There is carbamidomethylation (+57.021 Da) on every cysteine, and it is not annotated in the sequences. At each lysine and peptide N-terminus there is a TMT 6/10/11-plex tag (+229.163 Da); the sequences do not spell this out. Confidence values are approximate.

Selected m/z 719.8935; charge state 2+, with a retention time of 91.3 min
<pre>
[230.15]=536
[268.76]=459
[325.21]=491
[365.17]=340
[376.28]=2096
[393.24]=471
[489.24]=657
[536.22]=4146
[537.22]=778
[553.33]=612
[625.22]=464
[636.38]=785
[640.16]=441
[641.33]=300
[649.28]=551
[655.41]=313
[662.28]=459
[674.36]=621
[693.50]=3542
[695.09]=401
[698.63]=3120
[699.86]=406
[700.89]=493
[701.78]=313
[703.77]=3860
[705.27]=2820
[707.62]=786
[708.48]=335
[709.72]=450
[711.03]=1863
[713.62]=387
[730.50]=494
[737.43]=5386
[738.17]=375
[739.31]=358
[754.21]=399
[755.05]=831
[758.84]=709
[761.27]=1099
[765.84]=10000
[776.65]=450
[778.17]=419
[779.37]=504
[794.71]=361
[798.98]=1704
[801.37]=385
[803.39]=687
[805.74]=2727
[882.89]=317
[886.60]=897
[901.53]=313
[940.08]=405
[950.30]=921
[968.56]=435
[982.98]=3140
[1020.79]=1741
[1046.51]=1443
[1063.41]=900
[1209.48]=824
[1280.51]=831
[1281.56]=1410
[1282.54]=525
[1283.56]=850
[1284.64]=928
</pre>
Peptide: YCSYFLK - highly likely, 90%
Chemical formula: C63[13C]8H105N11[15N]2O16S; Error: -0.5 ppm; Intensity explained: 16%; From protein: CCR4-NOT transcription complex subunit 4 (Cnot4, Q8BT14); Observed mass: 1437.772 Da; Order not fixed by the main ion series: none
Peak identities:
y1 376.28
y2 489.24
y3 636.38
y5 886.60
y6 1046.51
b1 393.24
b2 553.33
b3 640.16
b4 803.39
b5 950.30
b6 1063.41
a1 365.17
precursor-18^2 711.03

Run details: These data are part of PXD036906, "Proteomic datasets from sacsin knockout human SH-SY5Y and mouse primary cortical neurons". The sample was taken from Mus musculus. Proteolytic enzyme: trypsin. Fragmentation technique: CID. MS2 resolution: low (0.5 m/z tolerance).